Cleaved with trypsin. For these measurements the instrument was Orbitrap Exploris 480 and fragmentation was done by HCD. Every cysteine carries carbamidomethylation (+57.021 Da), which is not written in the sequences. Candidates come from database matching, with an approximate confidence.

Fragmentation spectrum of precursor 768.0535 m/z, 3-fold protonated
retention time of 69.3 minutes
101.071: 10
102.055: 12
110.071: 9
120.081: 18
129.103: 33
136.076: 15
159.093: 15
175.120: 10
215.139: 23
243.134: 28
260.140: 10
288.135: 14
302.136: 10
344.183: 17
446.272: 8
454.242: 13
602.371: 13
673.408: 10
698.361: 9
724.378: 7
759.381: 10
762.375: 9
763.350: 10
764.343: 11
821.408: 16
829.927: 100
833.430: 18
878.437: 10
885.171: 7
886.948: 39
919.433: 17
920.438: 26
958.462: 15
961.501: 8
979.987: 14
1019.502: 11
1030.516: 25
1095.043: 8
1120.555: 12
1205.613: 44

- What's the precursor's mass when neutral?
  It is 2301.139 Da, since (m/z − 1.00728) × 3 gives that value.

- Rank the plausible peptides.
  IETWNPNNKPFQCAGVALSR
Estimated confidence: very strong, 99%

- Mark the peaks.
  {"101.071": "imm(Q)", "102.055": "imm(E)", "120.081": "imm(F)", "159.093": "imm(W)", "175.120": "y1", "215.139": "a2", "243.134": "b2", "260.140": "int. TW-CO", "288.135": "int. TW", "344.183": "b3", "446.272": "y4", "454.242": "int. PNNK", "602.371": "y6", "673.408": "y7", "698.361": "int. PNNKPF", "724.378": "y13^2", "762.375": "prec-NH3^3", "821.408": "y15-NH3^2", "829.927": "y15^2", "833.430": "y8", "878.437": "y16-NH3^2", "886.948": "y16^2", "920.438": "b16-NH3^2", "961.501": "y9", "979.987": "y17^2", "1030.516": "y18^2", "1095.043": "y19^2", "1205.613": "y11"}

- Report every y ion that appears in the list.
  y1, y4, y6, y7, y8, y9, y11, y13, y15, y16, y17, y18 and y19.

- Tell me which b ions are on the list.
  b2 and b3.